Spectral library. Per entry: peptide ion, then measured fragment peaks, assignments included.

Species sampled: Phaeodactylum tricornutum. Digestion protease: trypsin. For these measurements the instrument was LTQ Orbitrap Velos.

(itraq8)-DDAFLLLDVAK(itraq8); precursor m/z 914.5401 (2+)
110.07  9.1
130.09  5.6
136.08  10.3
139.09  9.9
141.10  11.8
143.10  14.6
145.10  19.0
147.11  9.9
149.12  8.0
157.10  11.1
159.10  8.0
161.11  13.2
163.11  13.8
175.12  21.0
187.11  5.4
188.11  6.0
199.18  6.8 int LL-CO
201.12  6.4
201.18  70.5
203.18  21.7
205.19  22.8
219.19  48.0
221.19  13.6
223.20  18.9
227.10  14.8
227.18  6.6 int LL
229.12  6.2 int LD
232.14  7.8
253.08  18.0
257.09  10.6
259.09  7.5
305.21  18.9 intact tag
322.24  9.8
326.17  6.9
334.14  5.6 int DAF
342.20  9.0 int LLD
368.11  11.8
397.17  9.6
404.28  6.1
418.30  8.7
420.24  54.1 b1
449.17  5.5
451.32  48.0 y1
478.28  15.5
522.35  18.5 y2
534.27  6.4
535.26  95.1 b2
578.31  7.6 a3
605.30  5.7
606.30  68.2 b3
621.42  14.8 y3
649.41  5.5
725.37  30.5 a4
736.45  9.2 y4
752.37  8.3
753.37  100.0 b4
838.46  17.3 a5
849.54  5.9
865.46  6.3
866.45  84.6 b5
979.54  39.1 b6
1092.63  8.7 b7
1207.65  34.6 b8
1523.86  5.6
ID confidence: near certain, 99%

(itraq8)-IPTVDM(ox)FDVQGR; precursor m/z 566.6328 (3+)
139.09  1.8
141.09  3.4
143.10  3.8
145.11  2.9
147.11  3.9
149.12  1.5
153.11  2.1
158.09  1.6 y1-NH3
159.10  1.5
171.11  5.4 int PT-CO
175.12  4.5 y1
181.10  7.5 int PT-H2O
182.04  6.0
199.07  2.6
199.11  7.0 int PT
201.18  1.7
219.19  2.0
228.13  1.8 int VQ
232.14  9.0 y2
263.07  6.9 int DM(ox)
280.17  2.1
304.23  2.9
305.21  12.7
343.17  2.7 y3-NH3
360.20  10.6 y3
362.14  1.6 int VDM(ox)
390.30  8.8 a1
395.19  2.1
402.70  2.0
410.14  1.8 int DM(ox)F
413.20  12.8 int PTVD
417.29  5.8
418.29  100.0 b1
451.32  3.2
459.27  27.8 y4
460.22  4.1
461.17  1.8
539.63  3.4
545.30  5.5 precursor-CH4SO(3+)
557.27  2.2 y5-NH3
560.24  3.6 int PTVDM(ox)
572.36  2.2
574.29  29.3 y5
598.38  14.7 b3-H2O
608.80  2.4 y11-CH4SO(2+)
616.40  11.4 b3
640.80  2.2 y11(2+)
715.47  1.9
721.36  28.2 y6
731.34  3.5
804.40  9.5 y7-CH4SO
822.33  2.0
830.49  6.9 b5
868.40  6.6 y7
901.41  1.6
902.40  1.8
919.43  23.3 y8-CH4SO
977.52  1.7 b6
983.42  13.2 y8
1018.49  5.5 y9-CH4SO
1082.49  4.4 y9
1119.53  2.8
1129.54  1.5
1216.59  1.6 y11-CH4SO
ID confidence: near certain, 99%

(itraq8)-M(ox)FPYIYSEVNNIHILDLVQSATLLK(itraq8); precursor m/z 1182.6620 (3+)
110.07  77.0 imm H
145.11  13.2
201.18  20.3
219.19  43.5
221.19  16.1
223.20  14.0
251.15  18.1 int IH
305.21  17.4 intact tag
388.25  22.1
451.32  100.0 y1
452.24  63.3 b1
535.32  17.2 b2-CH4SO
547.34  11.9
564.40  39.7 y2
571.31  14.0 a2
592.35  13.2
599.31  41.8 b2
602.80  11.7
667.32  19.6
677.48  17.9 y3
778.53  26.2 y4
839.90  25.0
849.57  20.9 y5
859.43  23.2 b4
878.04  19.4 y13(2+)
896.44  21.7
932.98  24.5
936.60  53.3 y6
950.98  12.3
964.98  88.2 b13(2+)
972.51  36.4 b5
989.52  15.1
1021.52  50.1 b14(2+)
1047.63  14.6 y7-NH3
1064.66  65.2 y7
1078.06  18.9 b15(2+)
1103.58  30.4
1135.57  87.3 b6
1150.16  14.6
1150.66  32.3
1151.14  21.3
1160.59  15.8
1161.31  26.9 precursor-CH4SO(3+)
1163.72  47.9 y8
1192.11  34.0 b17(2+)
1209.65  12.5
1241.65  22.2 b18(2+)
1276.81  32.3 y9
1306.18  13.2
1351.65  19.5 b8
1391.83  40.1 y10
1450.69  13.6
1451.71  16.3
1474.82  22.9
1504.92  76.3 y11
1506.95  11.9
1548.83  13.6
1589.88  17.9
1618.01  30.0 y12
1621.86  13.2
1678.81  14.8 b11
1755.08  14.9 y13
1756.06  13.6
1791.90  29.2 b12
ID confidence: near certain, 99%

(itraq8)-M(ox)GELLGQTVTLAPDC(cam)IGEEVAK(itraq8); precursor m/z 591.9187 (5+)
102.06  18.6 imm E
136.07  7.5
153.11  10.0
159.10  6.8
187.07  11.2
219.19  24.6
221.20  7.8
226.12  12.8
269.12  7.6
284.16  10.0
305.21  18.0 intact tag
305.66  6.7
316.48  6.7
319.66  16.9
355.16  13.2
358.71  7.7
368.98  7.4
373.12  13.9 int PDC(cam)
376.20  10.3
415.26  11.6 int TVTL
419.26  11.2
432.74  8.0
451.32  88.8 y1
452.24  13.2 b1
486.21  12.4
499.83  8.9
522.35  100.0 y2
532.34  58.5
559.34  9.9
564.29  51.1
564.39  7.1
566.80  20.3
570.62  11.4
573.36  9.2
575.81  25.1
603.31  7.1
616.33  16.4
621.43  17.4 y3
623.39  14.7
638.31  26.6 b3
645.42  54.3
666.41  13.1
666.93  9.6
675.86  13.3
701.92  13.8
702.44  20.0
711.36  69.6 y10(2+)
716.42  25.3
723.39  9.4
746.89  14.2 y11(2+)
750.46  13.6 y4
751.39  50.6 b4
766.45  21.9
773.42  10.7
801.32  17.3
864.47  17.5 b5
872.33  10.8
879.51  9.3 y5
900.37  12.1
902.44  7.2
903.45  8.3
936.53  25.6 y6
1049.56  10.3 b7
1127.57  40.5
ID confidence: near certain, 99%

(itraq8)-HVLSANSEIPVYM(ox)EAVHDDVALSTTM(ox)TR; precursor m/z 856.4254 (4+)
169.13  7.1 int PV-CO
197.13  5.1 int PV
327.71  9.0 b3(2+)
371.23  5.8 b4(2+)
397.74  10.4 b5-H2O(2+)
406.75  5.5 b5(2+)
442.27  8.9 b1
451.31  5.8
463.77  15.4 b6(2+)
498.28  11.3 b7-H2O(2+)
507.28  22.1 b7(2+)
541.34  8.7 b2
548.80  5.5
557.81  15.1
562.80  42.1 b8-H2O(2+)
571.31  5.2
571.81  97.5 b8(2+)
587.25  5.9
587.74  4.2
614.35  3.7
619.83  4.5 b9-NH3(2+)
625.31  3.8
628.35  27.2 b9(2+)
654.42  9.3 b3
672.30  6.2
702.01  5.5
707.31  3.9 int PVYM(ox)EA
711.67  4.1
712.33  12.5 y6
723.34  21.9 y19(3+)
723.67  32.2 y19(3+) isotope
806.37  7.8
812.49  4.1 b5
825.41  11.0 y7
834.41  4.3
835.16  5.7
835.82  5.0
850.81  4.1
896.45  9.3 y8
904.91  5.5 y16(2+)
954.45  5.9 y17-CH4SO(2+)
986.45  14.6 y17(2+)
995.52  4.8 y9
1007.51  4.1
1020.52  3.8
1020.98  3.7
1035.97  6.6 y18(2+)
1052.50  42.2 y19-CH4SO(2+)
1075.51  6.1
1076.00  11.4 y19-NH3(2+)
1084.50  100.0 y19(2+)
1109.02  4.1
1110.53  5.3 y10
1141.05  5.3 y20(2+)
1141.56  10.2 precursor(3+)
1142.04  7.9
1142.61  36.3 b8
1217.56  3.5
1225.57  4.1 y11
1238.70  4.1
1255.69  29.0 b9
1299.60  5.5
1300.13  4.9
1362.62  7.8 y12
ID confidence: near certain, 99%